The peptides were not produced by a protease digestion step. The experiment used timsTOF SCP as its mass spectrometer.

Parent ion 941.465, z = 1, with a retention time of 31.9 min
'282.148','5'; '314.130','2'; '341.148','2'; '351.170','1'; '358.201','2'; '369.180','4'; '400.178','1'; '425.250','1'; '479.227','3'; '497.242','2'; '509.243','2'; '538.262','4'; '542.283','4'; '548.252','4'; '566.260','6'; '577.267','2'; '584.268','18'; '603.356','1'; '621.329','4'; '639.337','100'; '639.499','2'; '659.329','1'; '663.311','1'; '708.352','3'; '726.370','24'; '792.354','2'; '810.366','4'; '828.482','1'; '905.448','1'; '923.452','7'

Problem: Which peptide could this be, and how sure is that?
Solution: SQSPPSPEL (prob. 0.99)

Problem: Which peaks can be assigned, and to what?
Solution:
282.15: internal SPP
358.20: y3
369.18: internal SPPS
400.18: b4
479.23: b5-H2O
497.24: b5
542.28: y5
566.26: b6-H2O
584.27: b6
621.33: y6-H2O
639.34: y6
663.31: b7-H2O
708.35: y7-H2O
726.37: y7
792.35: b8-H2O
810.37: b8
923.45: precursor-H2O

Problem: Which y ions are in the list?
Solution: y3, y5, y6 and y7.

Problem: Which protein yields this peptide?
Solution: Heat shock protein 105 kDa (HSPH1, Q92598), residues 552 to 560.